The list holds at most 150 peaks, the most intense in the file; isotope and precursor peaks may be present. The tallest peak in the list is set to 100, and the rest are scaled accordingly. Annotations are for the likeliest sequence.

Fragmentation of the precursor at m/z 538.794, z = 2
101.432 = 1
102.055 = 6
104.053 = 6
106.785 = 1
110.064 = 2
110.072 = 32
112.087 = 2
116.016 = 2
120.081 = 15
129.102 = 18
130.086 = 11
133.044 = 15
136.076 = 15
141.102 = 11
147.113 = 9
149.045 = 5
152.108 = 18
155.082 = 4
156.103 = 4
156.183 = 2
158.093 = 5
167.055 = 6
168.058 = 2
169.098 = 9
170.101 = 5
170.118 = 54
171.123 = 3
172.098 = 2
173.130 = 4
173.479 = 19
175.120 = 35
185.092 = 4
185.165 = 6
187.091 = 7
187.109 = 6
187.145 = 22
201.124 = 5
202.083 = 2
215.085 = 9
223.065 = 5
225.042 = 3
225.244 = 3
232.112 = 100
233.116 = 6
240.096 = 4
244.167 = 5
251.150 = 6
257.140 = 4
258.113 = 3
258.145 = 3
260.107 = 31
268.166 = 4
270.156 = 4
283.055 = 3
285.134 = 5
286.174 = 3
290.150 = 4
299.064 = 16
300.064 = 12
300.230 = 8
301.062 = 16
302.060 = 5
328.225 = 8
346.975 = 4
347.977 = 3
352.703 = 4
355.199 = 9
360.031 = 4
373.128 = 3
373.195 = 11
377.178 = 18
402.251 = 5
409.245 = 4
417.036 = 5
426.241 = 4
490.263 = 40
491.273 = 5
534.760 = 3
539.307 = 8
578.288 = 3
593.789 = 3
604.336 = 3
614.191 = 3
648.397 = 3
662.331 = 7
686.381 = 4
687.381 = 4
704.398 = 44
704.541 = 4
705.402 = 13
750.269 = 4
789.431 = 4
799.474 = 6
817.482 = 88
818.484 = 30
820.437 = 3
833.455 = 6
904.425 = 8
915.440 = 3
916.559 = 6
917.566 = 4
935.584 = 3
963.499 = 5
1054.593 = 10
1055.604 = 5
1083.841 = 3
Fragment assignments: 175.120: y1 +R, 290.150: y2 +D, 377.178: y3 +S, 490.263: y4 +I, 704.398: y5 +K(+86.04), 352.703: y5^2, 817.482: y6 +L, 409.245: y6^2, 916.559: y7 +V, 260.107: b2 +C(+57.02)V, 373.195: b3 +L, 158.093: y1-17, 686.381: y5-18, 799.474: y6-18, 133.044: a1, 232.112: a2, 173.130: int IS-28, 201.124: int IS, 300.230: int LK(+86.04)-28, 328.225: int LK(+86.04), 112.087: Imm-R-17, 233.116: a2+i, 687.381: y5-18+i, 705.402: y5+i, 818.484: y6+i, 917.566: y7+i
Shortlist:
* C(+57.02)VLK(+86.04)ISDR: 90%
Calculated monoisotopic mass: 1075.5696 Da
Explained intensity: 47%
Backbone bonds with an ion: 7 of 7
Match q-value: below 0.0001
Protein match: Fructose-bisphosphate aldolase C (Aldoc, P05063)
Residues: 150-157
Observed mass: 1075.573 Da
Order taken from the database: none

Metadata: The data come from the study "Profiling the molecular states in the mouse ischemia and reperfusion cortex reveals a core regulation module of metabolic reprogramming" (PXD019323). Origin (species): Mus musculus. Enzymatic digestion was performed using trypsin. Acquisition details: instrument Q Exactive Plus, fragmentation HCD.